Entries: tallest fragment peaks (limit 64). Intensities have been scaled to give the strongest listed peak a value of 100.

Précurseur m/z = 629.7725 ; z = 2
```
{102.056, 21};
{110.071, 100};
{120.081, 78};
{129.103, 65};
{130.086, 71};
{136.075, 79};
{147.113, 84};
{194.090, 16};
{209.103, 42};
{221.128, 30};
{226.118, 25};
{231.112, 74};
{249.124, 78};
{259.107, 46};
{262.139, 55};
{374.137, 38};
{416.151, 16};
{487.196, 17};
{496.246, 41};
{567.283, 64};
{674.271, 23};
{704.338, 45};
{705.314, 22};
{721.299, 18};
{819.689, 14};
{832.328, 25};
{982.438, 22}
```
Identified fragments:
y(1): 147.113
y(2): 262.139
y(4): 496.246
y(5): 567.283
y(6): 704.338
y(8): 982.438
y(1)-H2O: 129.103
y(1)-NH3: 130.086
b(2)-H2O: 259.107
b(3)-H2O: 374.137
b(5)-H2O: 674.271
b(7)-H2O: 832.328
a(1): 102.056
a(2): 249.124
internal HA: 209.103
internal DYHA: 487.196
Imm-H: 110.071
Imm-F: 120.081
Imm-Y: 136.075
First choice: EFDYHASFDK [confident, 99%]
Modifications: none | Calculated monoisotopic mass: 1257.5302 Da | Share of listed intensity explained: 82% | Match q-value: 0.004 | Source protein: Septation ring formation regulator EzrA (ezrA, Q97RK0) | Position in protein: 537-546 | Precursor neutral mass: 1257.530 Da | Residues the ladder does not order: E1-F2, D3-Y4, S7-F8

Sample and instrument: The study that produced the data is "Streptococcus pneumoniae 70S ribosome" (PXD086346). This one is from Streptococcus pneumoniae TIGR4. Recorded for this sample: strain: TIGR4; material: purified 70S ribosome; extract: in-gel trypsin digest, three gel slices. Digestion: trypsin. Run on Q Exactive HF.